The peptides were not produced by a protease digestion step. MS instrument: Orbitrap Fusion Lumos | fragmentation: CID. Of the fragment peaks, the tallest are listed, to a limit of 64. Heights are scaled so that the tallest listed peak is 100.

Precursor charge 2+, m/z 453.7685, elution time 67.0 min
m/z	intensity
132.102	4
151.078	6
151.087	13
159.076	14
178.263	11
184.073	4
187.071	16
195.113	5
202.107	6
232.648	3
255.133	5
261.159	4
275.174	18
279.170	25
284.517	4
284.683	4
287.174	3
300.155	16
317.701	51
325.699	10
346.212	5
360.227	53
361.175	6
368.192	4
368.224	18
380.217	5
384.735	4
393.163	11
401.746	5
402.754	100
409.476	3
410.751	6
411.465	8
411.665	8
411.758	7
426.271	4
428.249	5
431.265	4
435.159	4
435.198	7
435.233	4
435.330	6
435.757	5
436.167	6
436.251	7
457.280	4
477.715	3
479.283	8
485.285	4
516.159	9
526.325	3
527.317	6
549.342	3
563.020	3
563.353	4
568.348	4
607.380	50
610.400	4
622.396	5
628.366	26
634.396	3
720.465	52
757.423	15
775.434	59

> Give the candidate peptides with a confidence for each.
DALKVTFL, confident, 99%

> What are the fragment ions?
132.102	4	y1
151.078	6	n/a
151.087	13	n/a
159.076	14	a2
178.263	11	n/a
184.073	4	n/a
187.071	16	b2
195.113	5	n/a
202.107	6	n/a
232.648	3	n/a
255.133	5	n/a
261.159	4	y2-H2O
275.174	18	n/a
279.170	25	y2
284.517	4	n/a
284.683	4	n/a
287.174	3	n/a
300.155	16	b3
317.701	51	n/a
325.699	10	n/a
346.212	5	n/a
360.227	53	n/a
361.175	6	n/a
368.192	4	n/a
368.224	18	n/a
380.217	5	y3
384.735	4	n/a
393.163	11	n/a
401.746	5	n/a
402.754	100	n/a
409.476	3	n/a
410.751	6	n/a
411.465	8	n/a
411.665	8	n/a
411.758	7	n/a
426.271	4	n/a
428.249	5	b4
431.265	4	n/a
435.159	4	n/a
435.198	7	n/a
435.233	4	n/a
435.330	6	n/a
435.757	5	n/a
436.167	6	n/a
436.251	7	n/a
457.280	4	n/a
477.715	3	n/a
479.283	8	y4
485.285	4	n/a
516.159	9	n/a
526.325	3	n/a
527.317	6	b5
549.342	3	n/a
563.020	3	n/a
563.353	4	n/a
568.348	4	n/a
607.380	50	y5
610.400	4	n/a
622.396	5	n/a
628.366	26	b6
634.396	3	n/a
720.465	52	y6
757.423	15	b7-H2O
775.434	59	b7

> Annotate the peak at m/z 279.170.
m/z 279.170 represents y2, namely the last 2 residues (FL), charge 1+.